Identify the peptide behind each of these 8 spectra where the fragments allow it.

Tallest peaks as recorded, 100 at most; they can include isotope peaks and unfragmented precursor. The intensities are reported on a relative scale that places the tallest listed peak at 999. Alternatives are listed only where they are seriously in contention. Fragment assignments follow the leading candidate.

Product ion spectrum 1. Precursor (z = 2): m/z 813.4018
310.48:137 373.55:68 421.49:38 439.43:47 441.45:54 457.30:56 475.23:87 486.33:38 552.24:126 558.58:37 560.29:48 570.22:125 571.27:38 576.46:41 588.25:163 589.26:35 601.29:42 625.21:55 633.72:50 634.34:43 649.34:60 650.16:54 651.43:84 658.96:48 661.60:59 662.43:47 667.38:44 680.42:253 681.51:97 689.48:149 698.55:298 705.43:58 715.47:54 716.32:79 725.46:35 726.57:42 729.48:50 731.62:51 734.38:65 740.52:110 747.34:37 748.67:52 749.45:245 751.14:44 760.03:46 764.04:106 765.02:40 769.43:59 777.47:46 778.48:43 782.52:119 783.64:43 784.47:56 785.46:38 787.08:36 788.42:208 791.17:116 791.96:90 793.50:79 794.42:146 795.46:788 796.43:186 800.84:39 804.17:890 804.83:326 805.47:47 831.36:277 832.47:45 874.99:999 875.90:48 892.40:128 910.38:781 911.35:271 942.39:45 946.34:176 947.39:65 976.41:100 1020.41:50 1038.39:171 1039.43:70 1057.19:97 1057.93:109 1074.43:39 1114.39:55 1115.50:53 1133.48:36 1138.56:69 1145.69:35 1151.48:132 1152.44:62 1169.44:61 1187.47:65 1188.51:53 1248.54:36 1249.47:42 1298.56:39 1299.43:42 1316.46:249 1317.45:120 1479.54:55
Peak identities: precursor-H2O++ = 804.17, y6+ = 795.46, y7+ = 910.38, y11++ = 698.55, b7+ = 831.36, y7+ M+1 = 911.35, y5+ = 680.42, b11+ = 1316.46, y6+ M+1 = 796.43, b8+ = 946.34, y8+ = 1038.39, b5+ = 588.25, y11-H2O++ = 689.48, y9+ = 1151.48, y7-H2O+ = 892.40, y4+ = 552.24, b5-H2O+ = 570.22, b11+ M+1 = 1317.45, b12++ = 740.52, y5+ M+1 = 681.51, b4+ = 475.23, b6+ = 716.32, y8+ M+1 = 1039.43, b8+ M+1 = 947.39, b10+ = 1187.47, y9+ M+1 = 1152.44, b10-H2O+ = 1169.44, b12+ = 1479.54, b10+ M+1 = 1188.51, y8-H2O+ = 1020.41, a5+ = 560.29, y6-H2O+ = 777.47, b7+ M+1 = 832.47, b11-H2O+ = 1298.56, b9+ = 1074.43, b5-H2O+ M+1 = 571.27, y10-H2O+ = 1248.54, y9-H2O+ = 1133.48, b5+ M+1 = 589.26
Matches:
1. TEEDLKN[Deamidated]DKIEYK	99%
Mods: deamidation on N7
Explained intensity: 56%
From protein: Dihydrolipoyl dehydrogenase (BEMITA_LOCUS11262, A0A7S5HGS6)
Residues: 402-414

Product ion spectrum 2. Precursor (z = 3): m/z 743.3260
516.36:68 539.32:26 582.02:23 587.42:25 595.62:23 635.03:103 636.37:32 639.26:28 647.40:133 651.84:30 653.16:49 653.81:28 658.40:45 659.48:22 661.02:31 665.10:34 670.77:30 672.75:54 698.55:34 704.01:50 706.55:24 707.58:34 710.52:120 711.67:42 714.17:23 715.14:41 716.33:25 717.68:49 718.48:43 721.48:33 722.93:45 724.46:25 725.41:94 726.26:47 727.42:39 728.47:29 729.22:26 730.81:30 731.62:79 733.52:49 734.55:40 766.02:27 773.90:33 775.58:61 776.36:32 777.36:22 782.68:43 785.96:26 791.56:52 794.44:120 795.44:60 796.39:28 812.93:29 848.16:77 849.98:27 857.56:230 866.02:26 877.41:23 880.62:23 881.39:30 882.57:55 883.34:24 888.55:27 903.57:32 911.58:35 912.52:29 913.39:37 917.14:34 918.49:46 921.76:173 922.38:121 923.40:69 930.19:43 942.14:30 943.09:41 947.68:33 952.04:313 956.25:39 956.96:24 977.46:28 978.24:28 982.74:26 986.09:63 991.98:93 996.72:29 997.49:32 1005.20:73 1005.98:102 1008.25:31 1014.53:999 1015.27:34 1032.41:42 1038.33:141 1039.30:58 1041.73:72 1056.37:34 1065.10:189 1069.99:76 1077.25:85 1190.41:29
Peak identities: y17++ = 1014.53, y14++ = 857.56, y18++ = 1065.10, y15++ = 921.76, y9+ = 1038.33, y6+ = 647.40, y7+ = 794.44, b17++ = 991.98, b9+ = 1077.25, y5+ = 516.36, y7+ M+1 = 795.44, y9+ M+1 = 1039.30, b10+ = 1190.41
Matches:
1. VTGQEYDDFIDEFMQAAVK with a sodium ion in place of a proton (+21.982 Da) (unlocalised)	90%
From protein: Malic enzyme (BEMITA_LOCUS8303, A0A9P0F2S2)
Residues: 223-241

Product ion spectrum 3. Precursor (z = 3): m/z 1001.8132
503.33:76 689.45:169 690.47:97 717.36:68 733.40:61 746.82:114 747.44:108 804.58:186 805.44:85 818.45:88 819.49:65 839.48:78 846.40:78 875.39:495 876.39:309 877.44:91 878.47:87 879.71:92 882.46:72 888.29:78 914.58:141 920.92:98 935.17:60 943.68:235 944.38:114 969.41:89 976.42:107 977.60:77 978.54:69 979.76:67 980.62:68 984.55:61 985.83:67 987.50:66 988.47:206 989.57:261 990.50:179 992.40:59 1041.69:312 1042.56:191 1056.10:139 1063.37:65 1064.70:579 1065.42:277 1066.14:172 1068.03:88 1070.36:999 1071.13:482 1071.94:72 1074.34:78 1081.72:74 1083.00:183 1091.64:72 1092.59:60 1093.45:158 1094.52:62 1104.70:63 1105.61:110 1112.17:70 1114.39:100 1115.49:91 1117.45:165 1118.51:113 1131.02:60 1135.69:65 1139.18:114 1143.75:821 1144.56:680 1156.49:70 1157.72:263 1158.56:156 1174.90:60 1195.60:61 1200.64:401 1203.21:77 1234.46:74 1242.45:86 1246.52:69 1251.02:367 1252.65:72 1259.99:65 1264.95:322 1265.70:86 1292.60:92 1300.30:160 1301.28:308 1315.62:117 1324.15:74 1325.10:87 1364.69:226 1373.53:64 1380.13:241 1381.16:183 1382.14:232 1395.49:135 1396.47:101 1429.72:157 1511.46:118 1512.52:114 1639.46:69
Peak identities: b17++ = 1064.70, y7+ = 875.39, b20++ = 1251.02, b22++ = 1364.69, y8+ = 988.47, y17++ = 1083.00, y5+ = 689.45, y9+ = 1117.45, b18++ = 1093.45, b17-H2O++ = 1056.10, y11+ = 1395.49, b15++ = 944.38, y9+ M+1 = 1118.51, b9+ = 1105.61, b8+ = 976.42, y11+ M+1 = 1396.47, y5+ M+1 = 690.47, b14++ = 879.71, y6+ = 818.45, b7+ = 839.48, b8+ M+1 = 977.60, y4+ = 503.33, y21++ = 1324.15, b10+ = 1252.65, y10+ = 1246.52, y20++ = 1259.99
Matches:
1. LKDQLQLHQ[Deamidated]FLQDC[Methylthio]EELGEWVQEK	85%
Mods: deamidation on Q9 and methylthio (MMTS) blocking on C14
Explained intensity: 26%
From protein: Spectrin beta chain (BEMITA_LOCUS6349, A0A9P0F436)
Residues: 1271-1294

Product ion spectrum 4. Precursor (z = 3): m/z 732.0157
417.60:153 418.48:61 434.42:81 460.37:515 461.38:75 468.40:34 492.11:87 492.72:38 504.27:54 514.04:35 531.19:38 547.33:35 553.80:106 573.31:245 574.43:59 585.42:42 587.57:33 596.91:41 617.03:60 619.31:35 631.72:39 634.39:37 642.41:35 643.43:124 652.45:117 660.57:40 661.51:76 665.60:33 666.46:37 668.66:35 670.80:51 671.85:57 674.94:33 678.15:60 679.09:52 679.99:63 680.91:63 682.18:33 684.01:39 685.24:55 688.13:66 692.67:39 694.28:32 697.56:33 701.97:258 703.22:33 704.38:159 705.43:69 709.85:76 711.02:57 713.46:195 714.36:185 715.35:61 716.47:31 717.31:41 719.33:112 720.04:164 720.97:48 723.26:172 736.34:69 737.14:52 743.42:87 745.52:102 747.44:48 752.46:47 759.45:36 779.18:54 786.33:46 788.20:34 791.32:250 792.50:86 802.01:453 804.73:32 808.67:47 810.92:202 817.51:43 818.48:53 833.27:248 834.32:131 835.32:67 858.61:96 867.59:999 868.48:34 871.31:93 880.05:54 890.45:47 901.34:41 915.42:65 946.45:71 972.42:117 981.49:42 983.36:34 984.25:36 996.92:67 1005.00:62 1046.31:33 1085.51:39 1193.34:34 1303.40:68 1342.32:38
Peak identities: b16++ = 867.59, y4+ = 460.37, b15-H2O++ = 802.01, b13++ = 701.97, y7+ = 791.32, y5+ = 573.31, b15++ = 810.92, y6+ = 704.38, b12-H2O++ = 643.43, b18-H2O++ = 972.42, b12++ = 652.45, b14++ = 745.52, y7+ M+1 = 792.50, y4+ M+1 = 461.38, y6+ M+1 = 705.43, y5+ M+1 = 574.43, y8+ = 890.45
Matches:
1. ALYETESAHETAVSMIPMGR as its M+1 isotope	99%
Mods: none
Explained intensity: 43%
From protein: Dehydrogenase/reductase SDR family member 4 (BEMITA_LOCUS612, A0A9N9ZWM2)
Residues: 252-271

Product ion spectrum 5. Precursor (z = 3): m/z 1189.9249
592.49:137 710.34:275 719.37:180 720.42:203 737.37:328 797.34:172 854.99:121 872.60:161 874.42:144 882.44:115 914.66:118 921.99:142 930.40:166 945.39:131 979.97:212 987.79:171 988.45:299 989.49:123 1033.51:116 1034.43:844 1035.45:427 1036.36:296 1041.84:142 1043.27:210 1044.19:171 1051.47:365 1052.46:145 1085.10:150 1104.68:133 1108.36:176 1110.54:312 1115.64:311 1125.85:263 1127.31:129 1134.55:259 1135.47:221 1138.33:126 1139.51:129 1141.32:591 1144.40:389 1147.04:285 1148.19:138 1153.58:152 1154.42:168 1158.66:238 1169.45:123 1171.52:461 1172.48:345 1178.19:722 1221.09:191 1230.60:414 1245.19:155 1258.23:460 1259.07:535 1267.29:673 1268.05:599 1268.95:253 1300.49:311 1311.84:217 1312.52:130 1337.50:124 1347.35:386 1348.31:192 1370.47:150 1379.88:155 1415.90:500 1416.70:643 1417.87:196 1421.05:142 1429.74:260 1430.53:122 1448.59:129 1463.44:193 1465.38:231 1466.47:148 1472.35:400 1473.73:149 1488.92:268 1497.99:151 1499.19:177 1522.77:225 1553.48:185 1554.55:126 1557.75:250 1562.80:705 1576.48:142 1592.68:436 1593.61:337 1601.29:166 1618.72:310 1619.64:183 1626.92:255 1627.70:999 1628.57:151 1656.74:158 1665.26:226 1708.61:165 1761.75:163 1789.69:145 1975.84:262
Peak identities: y9+ = 1034.43, b14+ = 1562.80, b22++ = 1267.29, y24++ = 1415.90, y10+ = 1171.52, b22-H2O++ = 1258.23, y13+ = 1592.68, y9+ M+1 = 1035.45, y21++ = 1230.60, y25++ = 1472.35, y23++ = 1347.35, y18++ = 1051.47, y10+ M+1 = 1172.48, y13+ M+1 = 1593.61, b7+ = 737.37, y29+++ = 1110.54, y11+ = 1300.49, y19++ = 1115.64, b18++ = 988.45, y6+ = 710.34, b26-H2O++ = 1488.92, b20++ = 1134.55, b28++ = 1626.92, y27++ = 1557.75, y29++ = 1665.26, y22++ = 1311.84, b7-H2O+ = 719.37, y28++ = 1601.29, b17++ = 930.40, b24++ = 1379.88, b26++ = 1497.99, b8+ = 874.42, b9+ = 945.39
Matches:
1. HTQSAVLHAYTQKPVVVDEYEHPQVHEEPAK as its M+1 isotope	45%
2. HTQSAVLHAYTQ[Deamidated]KPVVVDEYEHPQVHEEPAK	40%
A deamidated peptide is hard to tell from a heavier isotope of the unmodified one.
From protein: Cuticular protein (BEMITA_LOCUS8141, A0A9P0F2L7)
Residues: 350-380

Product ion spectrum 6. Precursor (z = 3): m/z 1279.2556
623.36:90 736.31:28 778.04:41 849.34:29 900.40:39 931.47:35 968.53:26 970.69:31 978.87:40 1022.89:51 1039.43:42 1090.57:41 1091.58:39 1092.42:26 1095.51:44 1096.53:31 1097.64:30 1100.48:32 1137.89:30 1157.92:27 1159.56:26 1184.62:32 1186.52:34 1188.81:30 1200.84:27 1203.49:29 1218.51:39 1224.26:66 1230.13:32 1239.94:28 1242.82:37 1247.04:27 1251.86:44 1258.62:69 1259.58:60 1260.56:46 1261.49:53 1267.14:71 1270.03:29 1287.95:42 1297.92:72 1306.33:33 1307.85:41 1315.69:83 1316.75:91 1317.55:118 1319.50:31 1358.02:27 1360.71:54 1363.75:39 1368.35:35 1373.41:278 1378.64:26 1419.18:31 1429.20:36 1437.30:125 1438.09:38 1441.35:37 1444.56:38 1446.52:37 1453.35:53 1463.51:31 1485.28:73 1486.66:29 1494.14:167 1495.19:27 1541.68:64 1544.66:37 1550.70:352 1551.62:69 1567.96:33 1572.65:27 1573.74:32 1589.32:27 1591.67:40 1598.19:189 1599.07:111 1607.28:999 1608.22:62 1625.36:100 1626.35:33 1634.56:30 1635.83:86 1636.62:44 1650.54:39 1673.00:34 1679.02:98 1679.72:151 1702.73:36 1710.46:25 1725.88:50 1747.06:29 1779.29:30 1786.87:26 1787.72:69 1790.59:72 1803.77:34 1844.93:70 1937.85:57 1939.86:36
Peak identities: b26++ = 1550.70, b23++ = 1373.41, b27-H2O++ or b27-NH3++ = 1598.19, b25++ = 1494.14, b24++ = 1437.30, y28++ = 1625.36, b29++ = 1679.02, y12+ or b22++ = 1316.75, y6+ = 623.36, y22++ = 1258.62, y17+ = 1937.85, y10+ = 1090.57, b11+ = 1319.50, y8+ = 849.34, y7+ = 736.31
Matches:
1. EVDEIYDNLDLDDKGYFETDEIIQLLLGSSEDE as its M+1 isotope	30%
2. EVDEIYDNLDLDDKGYFETDEIIQ[Deamidated]LLLGSSEDE	25%
A deamidated peptide is hard to tell from a heavier isotope of the unmodified one.

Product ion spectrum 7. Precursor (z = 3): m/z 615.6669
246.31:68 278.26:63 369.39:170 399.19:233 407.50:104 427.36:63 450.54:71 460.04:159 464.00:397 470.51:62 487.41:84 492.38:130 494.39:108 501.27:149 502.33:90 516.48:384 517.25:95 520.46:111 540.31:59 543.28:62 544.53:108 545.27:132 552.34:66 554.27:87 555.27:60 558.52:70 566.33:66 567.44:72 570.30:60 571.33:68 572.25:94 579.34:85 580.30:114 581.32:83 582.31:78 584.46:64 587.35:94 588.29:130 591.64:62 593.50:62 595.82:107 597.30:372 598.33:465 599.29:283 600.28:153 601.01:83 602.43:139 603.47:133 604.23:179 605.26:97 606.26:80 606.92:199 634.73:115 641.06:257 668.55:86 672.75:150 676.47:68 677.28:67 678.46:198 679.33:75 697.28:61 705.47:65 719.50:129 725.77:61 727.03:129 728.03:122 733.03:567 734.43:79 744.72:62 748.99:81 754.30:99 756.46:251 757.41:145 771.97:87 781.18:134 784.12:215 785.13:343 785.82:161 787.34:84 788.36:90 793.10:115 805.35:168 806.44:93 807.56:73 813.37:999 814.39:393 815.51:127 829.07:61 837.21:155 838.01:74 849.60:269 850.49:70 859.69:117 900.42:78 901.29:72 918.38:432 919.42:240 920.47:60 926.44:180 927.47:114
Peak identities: y7+ = 813.37, b8+ = 918.38, y8++ = 464.00, y7+ M+1 = 814.39, b9++ = 516.48, y11-H2O++ = 597.30, b15++ = 849.60, y6+ = 756.46, b8+ M+1 = 919.42, y14++ or b14-H2O++ = 784.12, y8+ = 926.44, b7+ = 805.35, y6+ M+1 = 757.41, b11++ = 602.43, b13++ = 719.50, b14++ = 793.10, y8+ M+1 = 927.47, y9++ = 520.46, y4+ = 494.39, b7+ M+1 = 806.44, b7-NH3+ = 788.36, b7-H2O+ = 787.34, b6+ = 734.43, b8-H2O+ = 900.42
Matches:
1. NYILETAIIGDFSFIK as its M+1 isotope	99%
Mods: none
Explained intensity: 39%
From protein: Succinyl-CoA:3-ketoacid-coenzyme A transferase (BEMITA_LOCUS3301, A0A9P0EY05)
Residues: 221-236

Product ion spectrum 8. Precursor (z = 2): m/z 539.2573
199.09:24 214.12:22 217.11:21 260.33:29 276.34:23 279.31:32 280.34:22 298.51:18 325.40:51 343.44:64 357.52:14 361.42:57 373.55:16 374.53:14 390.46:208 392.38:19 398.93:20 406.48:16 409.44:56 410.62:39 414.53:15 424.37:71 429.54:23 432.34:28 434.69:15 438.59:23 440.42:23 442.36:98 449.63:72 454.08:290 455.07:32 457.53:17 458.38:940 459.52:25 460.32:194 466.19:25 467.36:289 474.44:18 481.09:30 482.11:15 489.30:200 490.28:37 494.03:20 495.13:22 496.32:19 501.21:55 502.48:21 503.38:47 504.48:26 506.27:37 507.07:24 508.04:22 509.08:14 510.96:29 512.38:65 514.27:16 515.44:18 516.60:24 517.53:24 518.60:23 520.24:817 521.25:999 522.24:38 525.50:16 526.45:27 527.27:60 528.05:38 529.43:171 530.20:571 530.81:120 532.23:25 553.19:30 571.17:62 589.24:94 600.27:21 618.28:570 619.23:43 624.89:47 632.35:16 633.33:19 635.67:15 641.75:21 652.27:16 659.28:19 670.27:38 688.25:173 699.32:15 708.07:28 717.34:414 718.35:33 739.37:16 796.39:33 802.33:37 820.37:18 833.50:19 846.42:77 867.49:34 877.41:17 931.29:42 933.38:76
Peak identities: y8-H2O++ = 458.38, precursor-H2O++ = 530.20, y5+ = 618.28, y6+ = 717.34, y8++ = 467.36, y4+ = 489.30, b5+ = 460.32, b7+ = 688.25, b6+ = 589.24, y7+ = 846.42, y8+ = 933.38, b6-H2O+ = 571.17, y5+ M+1 = 619.23, b7-H2O+ = 670.27, y4+ M+1 = 490.28, b8+ = 802.33, y6+ M+1 = 718.35, b3-H2O+ = 214.12, y5-H2O+ = 600.27
Matches:
1. GSSEVEVNEK	99%
Mods: none
Explained intensity: 45%
From protein: Heat shock protein 60 (BEMITA_LOCUS8461, A0A7S5HG04)
Residues: 406-415

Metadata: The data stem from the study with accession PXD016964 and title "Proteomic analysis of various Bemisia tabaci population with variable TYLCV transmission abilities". Sample species: Bemisia tabaci. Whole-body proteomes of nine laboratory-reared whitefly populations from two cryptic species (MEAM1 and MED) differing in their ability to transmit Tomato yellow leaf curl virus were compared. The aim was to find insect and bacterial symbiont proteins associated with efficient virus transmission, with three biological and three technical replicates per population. The sample: material: whole adult insects; medium: cotton seedlings. Proteins were digested with trypsin. Run on LTQ Orbitrap Velos. The fragment scans are low resolution (about ±0.5 m/z).